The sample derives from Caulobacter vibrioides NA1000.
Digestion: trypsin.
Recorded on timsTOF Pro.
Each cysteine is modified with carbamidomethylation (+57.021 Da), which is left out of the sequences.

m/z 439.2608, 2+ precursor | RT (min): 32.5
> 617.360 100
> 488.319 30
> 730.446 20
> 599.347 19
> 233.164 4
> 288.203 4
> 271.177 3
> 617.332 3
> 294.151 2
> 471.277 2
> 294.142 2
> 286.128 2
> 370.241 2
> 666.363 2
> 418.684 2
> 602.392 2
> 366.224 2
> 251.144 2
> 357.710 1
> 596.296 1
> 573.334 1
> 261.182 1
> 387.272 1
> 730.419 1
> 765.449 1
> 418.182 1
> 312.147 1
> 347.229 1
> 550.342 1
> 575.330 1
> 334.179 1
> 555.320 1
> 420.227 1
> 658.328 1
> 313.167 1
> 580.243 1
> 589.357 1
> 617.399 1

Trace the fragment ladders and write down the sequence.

The neutral mass is 876.507 Da for the 2+ precursor at m/z 439.2608.

The y series goes from the C-terminus, and its starting value is water plus a proton (19.018):
y2 288.203: +269.185 = a gap that could be L/I + R
y3 387.272: +99.069 = V
y4 488.319: +101.047 = T
y5 617.360: +129.041 = E
y6 730.446: +113.086 = L/I
Remainder from the last y ion to MH+: 147.07 = F

So far the sequence reads FLETV[gap 269.185], with masses in place of the unread parts. I and L are not distinguished.

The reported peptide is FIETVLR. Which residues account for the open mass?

269.185 = LR (calculated 269.185)
The peptide's calculated mass is 876.507 Da.

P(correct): 99%
Assignments:
y5: 617.360
y4: 488.319
y6: 730.446
y5-H2O: 599.347
a2: 233.164
y2: 288.203
y2-NH3: 271.177
y3-NH3: 370.241
y3: 387.272